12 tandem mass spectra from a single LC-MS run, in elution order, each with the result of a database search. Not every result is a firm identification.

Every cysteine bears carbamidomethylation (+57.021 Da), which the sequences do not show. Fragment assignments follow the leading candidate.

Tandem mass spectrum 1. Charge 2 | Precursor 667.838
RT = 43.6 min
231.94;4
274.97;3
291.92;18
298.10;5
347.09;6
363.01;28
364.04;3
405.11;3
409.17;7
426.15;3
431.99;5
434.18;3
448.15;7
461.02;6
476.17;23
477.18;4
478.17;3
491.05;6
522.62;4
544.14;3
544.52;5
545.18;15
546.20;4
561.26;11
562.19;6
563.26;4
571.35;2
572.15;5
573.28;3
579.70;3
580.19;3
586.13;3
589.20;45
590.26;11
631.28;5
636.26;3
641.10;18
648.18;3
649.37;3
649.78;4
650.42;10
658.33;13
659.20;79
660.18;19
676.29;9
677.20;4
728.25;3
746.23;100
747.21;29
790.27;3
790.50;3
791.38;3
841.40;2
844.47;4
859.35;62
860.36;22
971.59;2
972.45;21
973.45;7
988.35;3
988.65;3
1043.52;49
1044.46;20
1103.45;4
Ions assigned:
y2: 231.94
y3: 347.09
y4: 434.18
y5: 491.05
y7: 659.20
y8: 746.23
y9: 859.35
y10: 972.45
y11: 1043.52
b2: 291.92
b3: 363.01
b4: 476.17
b5: 589.20
b6: 676.29
b8: 844.47
b10: 988.35
b11: 1103.45
y6-H2O: 544.14
y6-NH3: 545.18
y8-H2O: 728.25
y9-H2O: 841.40
b2-NH3: 274.97
b5-H2O: 571.35
b5-NH3: 572.15
b6-H2O: 658.33
a4: 448.15
a5: 561.26
b3 isotope: 364.04
b4 isotope: 477.18
y6-NH3 isotope: 546.20
b5 isotope: 590.26
y7 isotope: 660.18
b6 isotope: 677.20
y8 isotope: 747.21
y9 isotope: 860.36
y10 isotope: 973.45
y11 isotope: 1044.46
Rank 1: YQALLSPAGSN[Deamidated]GR (prob. 99%)

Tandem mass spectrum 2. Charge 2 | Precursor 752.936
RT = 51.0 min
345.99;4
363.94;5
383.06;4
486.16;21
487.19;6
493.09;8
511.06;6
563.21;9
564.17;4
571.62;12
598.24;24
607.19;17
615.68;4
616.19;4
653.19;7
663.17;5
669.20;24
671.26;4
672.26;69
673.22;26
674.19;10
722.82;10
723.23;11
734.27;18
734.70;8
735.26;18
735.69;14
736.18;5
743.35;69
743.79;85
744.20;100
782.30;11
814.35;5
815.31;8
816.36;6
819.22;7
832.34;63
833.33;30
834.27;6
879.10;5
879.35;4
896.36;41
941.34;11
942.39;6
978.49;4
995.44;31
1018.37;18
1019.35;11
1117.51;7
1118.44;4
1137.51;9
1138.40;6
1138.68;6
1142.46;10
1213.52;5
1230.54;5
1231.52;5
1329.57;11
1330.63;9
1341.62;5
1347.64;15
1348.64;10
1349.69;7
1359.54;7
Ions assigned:
y4: 486.16
y6: 672.26
y9: 941.34
y11: 1137.51
y13: 1347.64
b5: 563.21
b8: 832.34
b10: 1018.37
b11: 1117.51
b12: 1230.54
b13: 1329.57
y5-NH3: 598.24
b8-H2O: 814.35
b8-NH3: 815.31
b12-NH3: 1213.52
parent-H2O^2: 743.35
parent-NH3^2: 744.20
y4 isotope: 487.19
b5 isotope: 564.17
y6 isotope: 673.22
b8 isotope: 833.33
y9 isotope: 942.39
b10 isotope: 1019.35
b11 isotope: 1118.44
y11 isotope: 1138.40
y13 isotope: 1348.64
Rank 1: RPLPVPGDGEVLVR with an M+1 precursor (prob. 99%)

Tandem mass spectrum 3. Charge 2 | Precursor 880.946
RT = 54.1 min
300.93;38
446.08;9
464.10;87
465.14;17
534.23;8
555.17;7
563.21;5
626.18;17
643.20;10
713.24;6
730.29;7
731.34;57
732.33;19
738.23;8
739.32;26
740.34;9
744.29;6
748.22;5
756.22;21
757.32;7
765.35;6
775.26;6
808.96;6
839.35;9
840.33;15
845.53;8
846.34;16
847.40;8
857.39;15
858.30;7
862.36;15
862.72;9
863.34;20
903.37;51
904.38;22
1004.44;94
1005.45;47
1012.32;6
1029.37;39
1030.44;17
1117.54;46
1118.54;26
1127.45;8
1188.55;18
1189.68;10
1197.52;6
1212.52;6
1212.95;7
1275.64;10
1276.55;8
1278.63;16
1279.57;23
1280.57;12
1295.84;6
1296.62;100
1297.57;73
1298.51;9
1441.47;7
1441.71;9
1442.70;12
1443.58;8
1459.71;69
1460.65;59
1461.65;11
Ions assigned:
y3: 300.93
y4: 464.10
y5: 563.21
y7: 731.34
y8: 846.34
y9: 903.37
y10: 1004.44
y11: 1117.54
y12: 1188.55
y13: 1275.64
b7: 643.20
b8: 756.22
b9: 857.39
b11: 1029.37
b13: 1197.52
b14: 1296.62
b15: 1459.71
y4-H2O: 446.08
y7-H2O: 713.24
b6-NH3: 555.17
b7-NH3: 626.18
b8-H2O: 738.23
b8-NH3: 739.32
b9-H2O: 839.35
b9-NH3: 840.33
b11-NH3: 1012.32
b14-H2O: 1278.63
b14-NH3: 1279.57
b15-H2O: 1441.71
b15-NH3: 1442.70
y4 isotope: 465.14
y7 isotope: 732.33
b8-NH3 isotope: 740.34
b8 isotope: 757.32
y8 isotope: 847.40
b9 isotope: 858.30
y9 isotope: 904.38
y10 isotope: 1005.45
b11 isotope: 1030.44
y11 isotope: 1118.54
y12 isotope: 1189.68
y13 isotope: 1276.55
b14-NH3 isotope: 1280.57
b14 isotope: 1297.57
b15-NH3 isotope: 1443.58
b15 isotope: 1460.65
Rank 1: ALADNSAITGDPAVYPGK with an M+1 precursor (prob. 99%)

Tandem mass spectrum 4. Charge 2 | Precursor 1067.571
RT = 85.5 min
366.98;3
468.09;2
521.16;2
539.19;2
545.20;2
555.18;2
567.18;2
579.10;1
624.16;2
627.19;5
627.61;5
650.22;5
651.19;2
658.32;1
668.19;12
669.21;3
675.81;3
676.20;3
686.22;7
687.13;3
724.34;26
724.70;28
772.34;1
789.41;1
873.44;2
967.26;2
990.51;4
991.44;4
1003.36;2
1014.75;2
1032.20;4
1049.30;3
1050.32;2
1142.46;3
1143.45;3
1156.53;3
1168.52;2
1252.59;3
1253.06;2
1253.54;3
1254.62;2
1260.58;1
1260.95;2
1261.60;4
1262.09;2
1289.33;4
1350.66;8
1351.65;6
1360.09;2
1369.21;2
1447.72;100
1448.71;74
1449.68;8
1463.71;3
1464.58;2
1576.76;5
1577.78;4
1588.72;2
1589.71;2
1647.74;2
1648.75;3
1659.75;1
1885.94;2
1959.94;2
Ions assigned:
y8: 873.44
y11: 1156.53
y12: 1253.54
y13: 1350.66
y13^2: 675.81
y14: 1447.72
y14^2: 724.70
y15: 1576.76
b7: 686.22
b13: 1260.58
b17: 1588.72
b6-H2O: 539.19
b7-H2O: 668.19
b7-H2O isotope: 669.21
b7 isotope: 687.13
y12 isotope: 1254.62
y13 isotope: 1351.65
y14 isotope: 1448.71
y15 isotope: 1577.78
b17 isotope: 1589.71
Rank 1: TSILAAEPPPPGETGAVAWIR with an M+1 precursor (prob. 99%)

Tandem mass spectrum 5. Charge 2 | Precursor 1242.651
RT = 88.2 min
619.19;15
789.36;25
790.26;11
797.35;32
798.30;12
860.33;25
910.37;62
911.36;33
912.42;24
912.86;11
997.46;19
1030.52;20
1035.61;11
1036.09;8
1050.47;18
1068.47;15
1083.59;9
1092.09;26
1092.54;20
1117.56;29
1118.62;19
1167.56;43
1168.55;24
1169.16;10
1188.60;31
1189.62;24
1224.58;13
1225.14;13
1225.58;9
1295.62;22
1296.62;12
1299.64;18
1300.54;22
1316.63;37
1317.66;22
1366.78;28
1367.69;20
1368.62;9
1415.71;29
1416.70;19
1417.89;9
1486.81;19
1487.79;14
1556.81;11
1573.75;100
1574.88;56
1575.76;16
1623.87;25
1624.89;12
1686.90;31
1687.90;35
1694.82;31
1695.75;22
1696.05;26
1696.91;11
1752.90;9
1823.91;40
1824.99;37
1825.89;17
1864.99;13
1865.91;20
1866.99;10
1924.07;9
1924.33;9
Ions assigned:
y5: 619.19
y7: 789.36
y8: 860.33
y10: 1030.52
y11: 1117.56
y12: 1188.60
y13: 1316.63
y14: 1415.71
y15: 1486.81
y16: 1573.75
y17: 1686.90
y18: 1823.91
y20^2: 1035.61
y21^2: 1092.09
b8: 797.35
b9: 910.37
b10: 997.46
b11: 1068.47
b12: 1167.56
b13: 1295.62
b14: 1366.78
b17: 1623.87
b18: 1694.82
b20: 1864.99
b24^2: 1169.16
y13-NH3: 1299.64
b11-H2O: 1050.47
y7 isotope: 790.26
b8 isotope: 798.30
b9 isotope: 911.36
y11 isotope: 1118.62
b12 isotope: 1168.55
y12 isotope: 1189.62
b13 isotope: 1296.62
y13 isotope: 1317.66
b14 isotope: 1367.69
y14 isotope: 1416.70
y15 isotope: 1487.79
y16 isotope: 1574.88
b17 isotope: 1624.89
y17 isotope: 1687.90
b18 isotope: 1695.75
y18 isotope: 1824.99
Rank 1: GGADIFVHISAVQASGLAGLTENQK with an M+1 precursor (prob. 98%)

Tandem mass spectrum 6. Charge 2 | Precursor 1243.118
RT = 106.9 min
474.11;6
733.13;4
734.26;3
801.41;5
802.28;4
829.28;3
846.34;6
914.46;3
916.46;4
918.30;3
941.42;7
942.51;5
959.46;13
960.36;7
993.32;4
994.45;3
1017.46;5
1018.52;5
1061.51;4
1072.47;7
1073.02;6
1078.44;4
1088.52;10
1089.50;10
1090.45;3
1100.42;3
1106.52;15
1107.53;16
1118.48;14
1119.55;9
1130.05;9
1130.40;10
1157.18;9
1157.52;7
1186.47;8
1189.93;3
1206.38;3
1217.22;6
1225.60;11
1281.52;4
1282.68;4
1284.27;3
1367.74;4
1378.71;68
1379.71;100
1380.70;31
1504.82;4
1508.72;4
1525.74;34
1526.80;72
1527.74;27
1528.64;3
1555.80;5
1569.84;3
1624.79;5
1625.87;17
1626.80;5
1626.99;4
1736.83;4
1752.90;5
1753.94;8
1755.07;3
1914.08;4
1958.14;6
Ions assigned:
y4: 474.11
y7: 801.41
y8: 916.46
y9: 1017.46
y10: 1118.48
y11: 1281.52
y12: 1378.71
y13: 1525.74
y14: 1624.79
y15: 1752.90
b9: 959.46
b10: 1106.52
y13-NH3: 1508.72
b9-H2O: 941.42
b10-H2O: 1088.52
b11-NH3: 1186.47
a10: 1078.44
b9 isotope: 960.36
y10 isotope: 1119.55
y11 isotope: 1282.68
Rank 1: ILN[Deamidated]GEGFQVFPYTTDDLVVAER with an M+1 precursor (prob. 50%); or ILNGEGFQ[Deamidated]VFPYTTDDLVVAER with an M+1 precursor (prob. 40%)

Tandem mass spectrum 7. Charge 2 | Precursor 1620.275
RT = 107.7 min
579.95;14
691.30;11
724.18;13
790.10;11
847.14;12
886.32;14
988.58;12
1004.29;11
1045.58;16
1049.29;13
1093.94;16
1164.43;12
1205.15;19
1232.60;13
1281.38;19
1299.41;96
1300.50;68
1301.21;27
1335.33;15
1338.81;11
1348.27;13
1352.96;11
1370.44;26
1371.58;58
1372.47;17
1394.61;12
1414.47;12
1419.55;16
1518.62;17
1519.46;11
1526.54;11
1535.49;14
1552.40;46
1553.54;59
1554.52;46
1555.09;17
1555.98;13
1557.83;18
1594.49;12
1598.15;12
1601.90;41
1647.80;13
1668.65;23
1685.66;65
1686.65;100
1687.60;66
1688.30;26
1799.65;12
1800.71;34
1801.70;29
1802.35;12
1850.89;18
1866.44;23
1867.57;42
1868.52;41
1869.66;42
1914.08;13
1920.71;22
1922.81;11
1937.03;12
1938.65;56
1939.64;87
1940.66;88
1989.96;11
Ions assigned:
y10: 886.32
y15: 1299.41
y16: 1370.44
y19: 1685.66
y20: 1800.71
y31^2: 1555.09
b10: 1049.29
b11: 1164.43
b14: 1552.40
b17: 1867.57
b18: 1938.65
y15-H2O: 1281.38
y19-NH3: 1668.65
b13-H2O: 1419.55
b14-NH3: 1535.49
b18-H2O: 1920.71
y15 isotope: 1300.50
y20 isotope: 1801.70
b17 isotope: 1868.52
Rank 1: GAPAYLTFDIDCLDPAFAPGTGTPVSGGPSSAK with an M+2 precursor (prob. 90%)

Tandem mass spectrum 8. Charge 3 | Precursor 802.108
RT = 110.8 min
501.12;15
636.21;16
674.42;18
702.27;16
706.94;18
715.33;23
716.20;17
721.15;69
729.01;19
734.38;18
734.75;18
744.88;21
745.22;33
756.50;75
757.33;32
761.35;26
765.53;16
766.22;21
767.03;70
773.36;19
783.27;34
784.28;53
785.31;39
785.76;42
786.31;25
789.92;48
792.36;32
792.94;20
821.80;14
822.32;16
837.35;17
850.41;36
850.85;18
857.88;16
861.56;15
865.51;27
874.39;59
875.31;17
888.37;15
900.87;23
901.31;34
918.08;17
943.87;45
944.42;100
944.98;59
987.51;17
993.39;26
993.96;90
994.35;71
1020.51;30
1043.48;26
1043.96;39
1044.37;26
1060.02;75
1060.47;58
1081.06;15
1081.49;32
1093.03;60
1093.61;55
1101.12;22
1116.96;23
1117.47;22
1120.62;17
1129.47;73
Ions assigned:
y6: 674.42
y7: 761.35
y8: 874.39
y14^2: 702.27
y17^2: 850.41
b8: 888.37
b15^2: 765.53
b16^2: 822.32
b17^2: 865.51
b19^2: 987.51
b20^2: 1043.96
b22^2: 1129.47
y8 isotope: 875.31
Rank 1: KAM[Oxidation]LEDIAILTGGTVISEDLGIK with an M+1 precursor (prob. 90%)

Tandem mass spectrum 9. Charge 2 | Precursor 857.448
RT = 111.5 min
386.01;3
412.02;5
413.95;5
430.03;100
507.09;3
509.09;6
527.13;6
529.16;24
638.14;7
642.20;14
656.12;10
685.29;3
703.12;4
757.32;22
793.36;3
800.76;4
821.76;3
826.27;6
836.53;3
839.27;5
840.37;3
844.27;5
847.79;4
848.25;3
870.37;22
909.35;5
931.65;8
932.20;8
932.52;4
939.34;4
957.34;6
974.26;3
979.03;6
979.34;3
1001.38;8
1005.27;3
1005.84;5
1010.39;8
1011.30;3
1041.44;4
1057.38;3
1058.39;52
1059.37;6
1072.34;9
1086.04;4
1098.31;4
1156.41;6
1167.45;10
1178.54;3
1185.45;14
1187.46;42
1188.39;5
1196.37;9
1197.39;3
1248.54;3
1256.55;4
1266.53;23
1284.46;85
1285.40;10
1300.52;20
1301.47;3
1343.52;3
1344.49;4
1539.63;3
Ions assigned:
y4: 430.03
y5: 529.16
y6: 642.20
y7: 757.32
y8: 870.37
y9: 1001.38
y10: 1058.39
y11: 1187.46
y12: 1300.52
y15^2: 793.36
y16^2: 821.76
b5: 413.95
b6: 527.13
b7: 656.12
b9: 844.27
b10: 957.34
b11: 1072.34
b12: 1185.45
b13: 1284.46
b16: 1539.63
y4-H2O: 412.02
y10-NH3: 1041.44
b6-H2O: 509.09
b7-H2O: 638.14
b9-H2O: 826.27
b10-H2O: 939.34
b12-H2O: 1167.45
b13-H2O: 1266.53
a5: 386.01
a8: 685.29
a13: 1256.55
parent-H2O^2: 848.25
y10 isotope: 1059.37
y11 isotope: 1188.39
b13 isotope: 1285.40
y12 isotope: 1301.47
Rank 1: AGN[Deamidated]GLLEGMLDLVPSAR (prob. 95%)

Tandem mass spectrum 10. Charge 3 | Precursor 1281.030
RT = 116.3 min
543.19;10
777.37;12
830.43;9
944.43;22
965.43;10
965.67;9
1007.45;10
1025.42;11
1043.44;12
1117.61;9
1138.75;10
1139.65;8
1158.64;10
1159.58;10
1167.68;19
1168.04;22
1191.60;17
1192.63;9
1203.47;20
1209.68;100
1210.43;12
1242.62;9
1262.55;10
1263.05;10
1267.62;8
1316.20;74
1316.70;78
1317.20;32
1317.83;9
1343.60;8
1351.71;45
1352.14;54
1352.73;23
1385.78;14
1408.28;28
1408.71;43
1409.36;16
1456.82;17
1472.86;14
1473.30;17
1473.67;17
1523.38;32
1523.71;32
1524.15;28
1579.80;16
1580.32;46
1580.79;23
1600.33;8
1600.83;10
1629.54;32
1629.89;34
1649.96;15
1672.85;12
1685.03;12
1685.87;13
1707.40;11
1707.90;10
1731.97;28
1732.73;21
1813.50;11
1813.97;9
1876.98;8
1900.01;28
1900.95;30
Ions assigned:
y5: 543.19
y9: 965.43
y13: 1456.82
y23^2: 1267.62
y24^2: 1316.70
y25^2: 1352.14
y26^2: 1408.71
y27^2: 1472.86
y28^2: 1523.71
y29^2: 1580.32
y30^2: 1629.54
y32^2: 1707.40
y34^2: 1813.50
b10: 1025.42
b12: 1209.68
b30^2: 1600.33
b8-H2O: 777.37
b10-H2O: 1007.45
b12-H2O: 1191.60
b17-H2O: 1672.85
b11 or y32^3: 1138.75
y15 or b32^2: 1685.03
Rank 1: LTPDGVVLTEIAPGVDLQSHILDQSEFPLIVAPDLK with an M+1 precursor (prob. 80%); or LTPDGVVLTEIAPGVDLQ[Deamidated]SHILDQSEFPLIVAPDLK (prob. 5%)
Deamidation and a 13C precursor both add about 1 Da.

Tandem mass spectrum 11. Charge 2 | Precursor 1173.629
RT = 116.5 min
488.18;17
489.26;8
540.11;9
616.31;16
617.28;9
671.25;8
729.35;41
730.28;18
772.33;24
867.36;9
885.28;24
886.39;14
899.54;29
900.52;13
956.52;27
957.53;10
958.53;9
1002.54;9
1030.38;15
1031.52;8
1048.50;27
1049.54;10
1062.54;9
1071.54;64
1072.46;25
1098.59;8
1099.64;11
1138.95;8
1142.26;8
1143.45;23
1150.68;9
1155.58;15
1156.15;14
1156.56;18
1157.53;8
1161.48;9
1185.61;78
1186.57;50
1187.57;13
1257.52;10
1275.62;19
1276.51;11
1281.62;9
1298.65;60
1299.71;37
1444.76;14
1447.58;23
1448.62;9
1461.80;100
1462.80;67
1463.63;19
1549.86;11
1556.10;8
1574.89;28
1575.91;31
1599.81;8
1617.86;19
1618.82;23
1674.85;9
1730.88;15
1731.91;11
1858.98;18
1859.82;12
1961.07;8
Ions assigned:
y4: 488.18
y5: 616.31
y6: 729.35
y8: 899.54
y9: 956.52
y10: 1071.54
y11: 1185.61
y12: 1298.65
y13: 1461.80
y14: 1574.89
b7: 772.33
b8: 885.28
b9: 1048.50
b10: 1161.48
b11: 1275.62
b13: 1447.58
b15: 1617.86
b16: 1730.88
b17: 1858.98
y13-NH3: 1444.76
b8-H2O: 867.36
b9-H2O: 1030.38
b11-H2O: 1257.52
b15-H2O: 1599.81
y6 isotope: 730.28
b8 isotope: 886.39
y8 isotope: 900.52
y9 isotope: 957.53
b9-H2O isotope: 1031.52
b9 isotope: 1049.54
y10 isotope: 1072.46
y11 isotope: 1186.57
b11 isotope: 1276.51
y12 isotope: 1299.71
b13 isotope: 1448.62
y13 isotope: 1462.80
y14 isotope: 1575.91
b15 isotope: 1618.82
b16 isotope: 1731.91
b17 isotope: 1859.82
Rank 1: VDTLDEVIYLNN[Deamidated]GGILQTVLR (prob. 95%)

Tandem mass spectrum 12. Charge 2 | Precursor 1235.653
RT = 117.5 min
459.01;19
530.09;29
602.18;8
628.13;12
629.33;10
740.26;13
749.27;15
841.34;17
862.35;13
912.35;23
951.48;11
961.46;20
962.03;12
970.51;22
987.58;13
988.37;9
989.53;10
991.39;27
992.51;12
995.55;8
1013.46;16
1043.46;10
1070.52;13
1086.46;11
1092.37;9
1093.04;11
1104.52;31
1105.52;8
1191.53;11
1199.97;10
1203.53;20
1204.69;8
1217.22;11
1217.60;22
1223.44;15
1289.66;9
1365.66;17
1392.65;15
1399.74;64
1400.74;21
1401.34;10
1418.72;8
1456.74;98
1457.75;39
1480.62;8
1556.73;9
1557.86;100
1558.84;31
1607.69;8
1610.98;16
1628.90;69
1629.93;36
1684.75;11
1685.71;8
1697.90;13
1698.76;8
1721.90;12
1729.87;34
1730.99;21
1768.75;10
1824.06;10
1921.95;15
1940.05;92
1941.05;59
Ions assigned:
y5: 602.18
y6: 749.27
y7: 862.35
y8: 991.39
y9: 1104.52
y10: 1203.53
y12: 1399.74
y13: 1456.74
y14: 1557.86
y15: 1628.90
y16: 1729.87
y18: 1940.05
y18^2: 970.51
b5: 530.09
b7: 740.26
b8: 841.34
b9: 912.35
b10: 1013.46
b11: 1070.52
b14: 1365.66
b16: 1607.69
y9-H2O: 1086.46
y18-H2O: 1921.95
b10-H2O: 995.55
y8 isotope: 992.51
y9 isotope: 1105.52
y10 isotope: 1204.69
y12 isotope: 1400.74
y13 isotope: 1457.75
y14 isotope: 1558.84
y15 isotope: 1629.93
y16 isotope: 1730.99
y18 isotope: 1941.05
Rank 1: APFVDPLTATGPVVLEIFSNPER with an M+1 precursor (prob. 99%)

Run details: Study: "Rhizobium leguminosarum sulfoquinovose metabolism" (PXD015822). The sample is from Rhizobium cf. leguminosarum. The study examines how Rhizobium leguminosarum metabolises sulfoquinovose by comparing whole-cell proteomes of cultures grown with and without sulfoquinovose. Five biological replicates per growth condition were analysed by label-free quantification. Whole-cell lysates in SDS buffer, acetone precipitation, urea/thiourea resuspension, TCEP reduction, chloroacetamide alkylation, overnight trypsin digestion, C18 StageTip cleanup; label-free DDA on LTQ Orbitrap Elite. The sample: material: whole cell lysate; treatment: sulfoquinovose. Protein cleavage by trypsin. The mass spectrometer used was LTQ Orbitrap Elite, with CID as the fragmentation method. Fragments were measured at unit resolution, so match them within 0.5 m/z.